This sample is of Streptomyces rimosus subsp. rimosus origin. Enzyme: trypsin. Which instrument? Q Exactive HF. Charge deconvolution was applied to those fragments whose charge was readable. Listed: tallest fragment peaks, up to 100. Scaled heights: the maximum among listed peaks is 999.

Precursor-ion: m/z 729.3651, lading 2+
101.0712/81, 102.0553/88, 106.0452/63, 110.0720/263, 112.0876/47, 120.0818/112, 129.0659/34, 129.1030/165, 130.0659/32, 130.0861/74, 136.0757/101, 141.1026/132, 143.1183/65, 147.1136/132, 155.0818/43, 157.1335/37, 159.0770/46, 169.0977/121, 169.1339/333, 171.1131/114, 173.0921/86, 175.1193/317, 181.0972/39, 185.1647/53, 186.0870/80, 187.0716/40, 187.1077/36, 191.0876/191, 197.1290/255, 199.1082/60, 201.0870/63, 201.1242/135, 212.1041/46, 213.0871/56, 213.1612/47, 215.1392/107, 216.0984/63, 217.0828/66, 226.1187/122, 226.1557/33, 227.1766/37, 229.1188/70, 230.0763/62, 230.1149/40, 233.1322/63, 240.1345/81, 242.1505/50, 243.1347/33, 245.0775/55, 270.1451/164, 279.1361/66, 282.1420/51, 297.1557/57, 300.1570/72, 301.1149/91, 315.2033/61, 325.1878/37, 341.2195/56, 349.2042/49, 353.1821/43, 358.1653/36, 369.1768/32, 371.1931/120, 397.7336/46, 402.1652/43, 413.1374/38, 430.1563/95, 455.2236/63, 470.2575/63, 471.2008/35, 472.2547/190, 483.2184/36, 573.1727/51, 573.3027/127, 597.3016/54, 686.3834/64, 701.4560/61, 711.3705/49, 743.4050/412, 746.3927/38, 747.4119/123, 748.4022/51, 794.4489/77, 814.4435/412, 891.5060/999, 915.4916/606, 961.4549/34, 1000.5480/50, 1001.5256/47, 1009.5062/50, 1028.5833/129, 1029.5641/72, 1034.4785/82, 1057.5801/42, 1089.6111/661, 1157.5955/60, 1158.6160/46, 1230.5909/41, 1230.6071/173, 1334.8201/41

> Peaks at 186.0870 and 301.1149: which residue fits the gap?
Here the gap is 115.0279, a match for aspartate (D) with its residue mass of 115.0269.

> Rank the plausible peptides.
ANDELTAGLTPAER
Match confidence: confident

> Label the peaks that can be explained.
mz,ion
175.1193,y1
472.2547,y4
573.3027,y5
686.3834,y6
743.4050,y7
814.4435,y8
915.4916,y9
1028.5833,y10
186.0870,b2
301.1149,b3
430.1563,b4
455.2236,y4-NH3
413.1374,b4-NH3
402.1652,a4
212.1041,internal TAG-H2O
230.1149,internal TAG
242.1505,internal AGL
270.1451,internal TPA
102.0553,immonium E
112.0876,immonium R-NH3

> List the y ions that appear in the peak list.
y1, y4, y5, y6, y7, y8, y9 and y10.

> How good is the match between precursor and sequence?
theoretical_mz=729.3652; error=-0.1 ppm.